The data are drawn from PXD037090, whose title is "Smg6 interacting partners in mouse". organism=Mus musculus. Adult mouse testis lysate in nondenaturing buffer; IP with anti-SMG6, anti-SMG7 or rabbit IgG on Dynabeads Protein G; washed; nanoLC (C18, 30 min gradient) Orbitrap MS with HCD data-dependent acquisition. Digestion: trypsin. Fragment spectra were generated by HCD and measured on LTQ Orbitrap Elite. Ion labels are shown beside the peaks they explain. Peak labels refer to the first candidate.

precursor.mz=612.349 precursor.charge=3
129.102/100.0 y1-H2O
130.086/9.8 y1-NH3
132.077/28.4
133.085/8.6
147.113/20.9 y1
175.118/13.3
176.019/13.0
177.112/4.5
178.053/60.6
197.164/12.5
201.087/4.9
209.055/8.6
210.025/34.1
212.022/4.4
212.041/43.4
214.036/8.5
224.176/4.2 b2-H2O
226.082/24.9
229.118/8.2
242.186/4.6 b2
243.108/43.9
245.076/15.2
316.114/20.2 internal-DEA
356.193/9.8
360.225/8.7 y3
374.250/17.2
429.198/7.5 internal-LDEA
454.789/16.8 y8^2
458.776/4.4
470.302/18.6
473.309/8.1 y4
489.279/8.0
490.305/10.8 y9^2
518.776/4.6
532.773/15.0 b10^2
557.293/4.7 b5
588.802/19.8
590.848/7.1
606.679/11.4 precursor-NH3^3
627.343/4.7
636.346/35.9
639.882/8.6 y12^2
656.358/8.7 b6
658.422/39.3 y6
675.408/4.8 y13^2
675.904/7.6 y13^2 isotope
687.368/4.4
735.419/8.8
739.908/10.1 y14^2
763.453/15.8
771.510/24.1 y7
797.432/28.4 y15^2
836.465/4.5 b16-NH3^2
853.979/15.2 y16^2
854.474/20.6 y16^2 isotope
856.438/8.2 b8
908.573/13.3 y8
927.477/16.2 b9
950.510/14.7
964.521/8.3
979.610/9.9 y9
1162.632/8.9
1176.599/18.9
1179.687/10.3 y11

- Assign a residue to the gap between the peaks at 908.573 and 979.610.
  The peaks are 71.037 apart, matching alanine (A) with residue mass 71.037.

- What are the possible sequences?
  #1 KLDEAVAEAHLGKLNVK, 0.99
Likely co-fragmented peptide: NQVAMNPQNTVFDAKR (3+, m/z 611.64): y1 175.118, b2 243.108, y3 374.250, y4 489.279, y5 636.346, y6 735.419, y8 950.510